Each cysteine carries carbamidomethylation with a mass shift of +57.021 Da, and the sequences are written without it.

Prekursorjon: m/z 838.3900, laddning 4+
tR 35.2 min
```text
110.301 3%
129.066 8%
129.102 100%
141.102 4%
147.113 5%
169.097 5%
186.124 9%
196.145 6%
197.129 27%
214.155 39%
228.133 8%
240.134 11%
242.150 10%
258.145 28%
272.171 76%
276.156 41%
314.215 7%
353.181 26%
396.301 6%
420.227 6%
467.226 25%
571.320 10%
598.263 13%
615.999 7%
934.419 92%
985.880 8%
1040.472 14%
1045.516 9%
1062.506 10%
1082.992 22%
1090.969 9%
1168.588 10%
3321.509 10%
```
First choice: QIQNMEQ(+0.98)KGKPTGEVEEMTEKPEMTAEEK
Match confidence: 0.25
Lower-ranked matches: QIQN(+0.98)MEQKGKPTGEVEEMTEKPEMTAEEK - 0.15; QIQNMEQKGKPTGEVEEMTEKPEMTAEEK isolated at M+1 - 0.10; QIQ(+0.98)NMEQKGKPTGEVEEMTEKPEMTAEEK - 0.05
Measured neutral mass: 3349.531 Da
Ions assigned (first sequence): 129.10 (y1-H2O); 147.11 (y1); 186.12 (internal KG); 214.16 (a2); 242.15 (b2); 258.15 (y2-H2O); 276.16 (y2); 353.18 (b3-NH3); 467.23 (b4-NH3); 598.26 (b5-NH3); 934.42 (y8); 1040.47 (b9-H2O); 1062.51 (y9); 1082.99 (y19^2+); 1168.59 (b10-H2O)

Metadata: Sample: Homo sapiens. The peptides come from proteins digested with trypsin. The experiment used HCD for fragmentation.